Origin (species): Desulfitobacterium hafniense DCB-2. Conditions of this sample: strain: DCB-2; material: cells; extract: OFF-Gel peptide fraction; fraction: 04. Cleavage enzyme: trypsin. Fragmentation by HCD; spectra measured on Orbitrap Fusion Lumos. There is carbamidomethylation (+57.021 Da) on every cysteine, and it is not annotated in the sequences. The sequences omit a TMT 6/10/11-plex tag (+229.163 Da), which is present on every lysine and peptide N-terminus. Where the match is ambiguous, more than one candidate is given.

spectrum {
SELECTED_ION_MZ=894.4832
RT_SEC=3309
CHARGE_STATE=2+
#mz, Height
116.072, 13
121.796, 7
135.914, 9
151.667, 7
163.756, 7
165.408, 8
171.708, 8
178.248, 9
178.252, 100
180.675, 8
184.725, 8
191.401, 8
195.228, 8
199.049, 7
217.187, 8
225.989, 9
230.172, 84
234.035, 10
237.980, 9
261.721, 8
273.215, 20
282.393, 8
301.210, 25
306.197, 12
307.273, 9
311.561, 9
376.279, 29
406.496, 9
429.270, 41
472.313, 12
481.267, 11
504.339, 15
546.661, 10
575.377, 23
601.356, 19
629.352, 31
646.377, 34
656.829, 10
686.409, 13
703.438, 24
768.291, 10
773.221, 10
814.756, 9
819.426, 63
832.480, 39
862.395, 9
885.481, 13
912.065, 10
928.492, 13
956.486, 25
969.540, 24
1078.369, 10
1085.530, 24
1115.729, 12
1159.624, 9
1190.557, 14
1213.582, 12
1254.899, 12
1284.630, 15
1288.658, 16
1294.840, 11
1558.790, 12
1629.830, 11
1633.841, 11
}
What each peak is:
* 376.279 = y1
* 504.339 = y2
* 575.377 = y3
* 703.438 = y4
* 832.480 = y5
* 969.540 = y6
* 1159.624 = y7
* 1288.658 = y8
* 301.210 = b1
* 429.270 = b2
* 629.352 = b4
* 819.426 = b5
* 956.486 = b6
* 1085.530 = b7
* 1213.582 = b8
* 1284.630 = b9
* 686.409 = y4-NH3
* 273.215 = a1
* 472.313 = a3
* 601.356 = a4
* 928.492 = a6
* 885.481 = precursor-H2O++
* 230.172 = tag ion
Top candidate: AQAEW[Trp->Kynurenin]HEQAQK (strong)
Molecular formula: C72[13C]8H124N20[15N]2O24
Error: +8.4 ppm
Share of listed intensity explained: 54%
Cleavages seen: 10 of 10
Source protein: Major membrane immunogen, membrane-anchored lipoprotein (Dhaf_1503, B8FP30)
Protein positions: 105-115
Neutral mass: 1786.952 Da